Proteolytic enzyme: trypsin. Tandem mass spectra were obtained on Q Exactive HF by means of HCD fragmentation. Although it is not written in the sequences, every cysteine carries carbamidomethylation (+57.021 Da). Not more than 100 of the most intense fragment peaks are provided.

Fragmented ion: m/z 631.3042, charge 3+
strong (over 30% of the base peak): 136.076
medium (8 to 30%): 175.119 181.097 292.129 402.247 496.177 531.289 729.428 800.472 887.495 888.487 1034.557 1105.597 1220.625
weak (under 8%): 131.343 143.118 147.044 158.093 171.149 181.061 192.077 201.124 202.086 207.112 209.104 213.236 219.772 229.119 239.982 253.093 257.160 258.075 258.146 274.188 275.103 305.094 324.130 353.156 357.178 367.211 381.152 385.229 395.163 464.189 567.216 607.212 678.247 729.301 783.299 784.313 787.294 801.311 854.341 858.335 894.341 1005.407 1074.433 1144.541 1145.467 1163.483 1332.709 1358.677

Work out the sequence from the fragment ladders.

Charge 3+ and m/z 631.3042 put the neutral mass of the precursor at 1890.891 Da.

y ladder (C-terminus first), start = water + proton (19.018):
y1 175.119: +156.101 = R
y2 274.188: +99.069 = V
y3 402.247: +128.059 = Q
y4 531.289: +129.042 = E
y6 729.428: +198.139 = tentatively V + V
y7 800.472: +71.044 = A
y8 887.495: +87.023 = S
y9 1034.557: +147.062 = F
y10 1105.597: +71.040 = A
y11 1220.625: +115.028 = D
Beyond the last y ion, up to the whole peptide (MH+): 671.27 = a gap, not read here

Start at 1.007 (a proton) and follow the b series from the N-terminus:
b2 292.129: +291.122 = a gap (could be Q + Y, in either order)
b ion 787.294: +495.165 = a gap, not read here
b ion 858.335: +71.041 = A
b ion 1005.407: +147.072 = F
b ion 1163.483: +158.076 = a gap (could be A + S, or G + T, in either order)

The complement of y 1220.625 lies 380.15 from b 292.129: a gap, not read here

Putting the steps together: (291.122 Da)(380.15 Da)DAFSA(198.139 Da)EQVR. This is not a full sequence.

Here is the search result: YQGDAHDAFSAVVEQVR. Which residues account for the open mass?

291.122 Da is YQ, whose residues add up to 291.122.
380.15 Da is GDAH, whose residues add up to 380.144.
198.139 Da is VV, whose residues add up to 198.137.
Peptide mass: 1890.886 Da (calculated).

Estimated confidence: almost certain
Peak annotations: 136.076: immonium Y, 158.093: y1-NH3, 175.119: y1, 201.124: internal VE-CO, 209.104: internal AH, 229.119: internal VE, 253.093: internal HD, 257.160: y2-NH3, 258.146: internal SAV, 274.188: y2, 275.103: b2-NH3, 292.129: b2, 324.130: internal DAH, 357.178: internal VEQ, 381.152: internal GDAH, 402.247: y3, 531.289: y4, 729.428: y6, 787.294: b7, 800.472: y7, 858.335: b8, 887.495: y8, 1005.407: b9, 1034.557: y9, 1074.433: b10-H2O, 1105.597: y10, 1145.467: b11-H2O, 1163.483: b11, 1220.625: y11